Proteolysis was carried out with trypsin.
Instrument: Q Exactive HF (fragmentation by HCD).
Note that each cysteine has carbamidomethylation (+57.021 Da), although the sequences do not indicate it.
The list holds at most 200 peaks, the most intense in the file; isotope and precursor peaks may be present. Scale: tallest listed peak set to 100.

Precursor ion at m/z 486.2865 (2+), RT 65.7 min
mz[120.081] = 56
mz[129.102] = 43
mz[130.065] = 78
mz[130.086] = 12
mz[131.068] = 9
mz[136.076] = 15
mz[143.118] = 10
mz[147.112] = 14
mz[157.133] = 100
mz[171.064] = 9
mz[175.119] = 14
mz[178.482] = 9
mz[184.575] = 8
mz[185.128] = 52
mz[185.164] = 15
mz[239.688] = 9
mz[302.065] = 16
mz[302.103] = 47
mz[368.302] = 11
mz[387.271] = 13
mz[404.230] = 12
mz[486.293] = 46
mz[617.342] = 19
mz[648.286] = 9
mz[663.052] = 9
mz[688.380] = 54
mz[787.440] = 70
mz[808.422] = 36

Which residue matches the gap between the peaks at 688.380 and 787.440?
The gap comes to 99.060. The residue that fits is valine (V), residue mass 99.068.

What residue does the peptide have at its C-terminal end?
That is lysine (K).

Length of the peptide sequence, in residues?
It contains 9 residues.

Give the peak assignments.
y(1) +K 147.112
y(3) +WA 404.230
y(5) +NV 617.342
y(6) +A 688.380
y(7) +V 787.440
b(2) +AI 185.128
y(1)-18 129.102
y(1)-17 130.086
a(2) 157.133

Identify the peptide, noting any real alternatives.
#1 AIVANVWAK: 0.99

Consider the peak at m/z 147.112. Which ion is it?
m/z 147.112 is due to y(1), that is, the last residue (K), charge 1+.

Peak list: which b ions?
b2.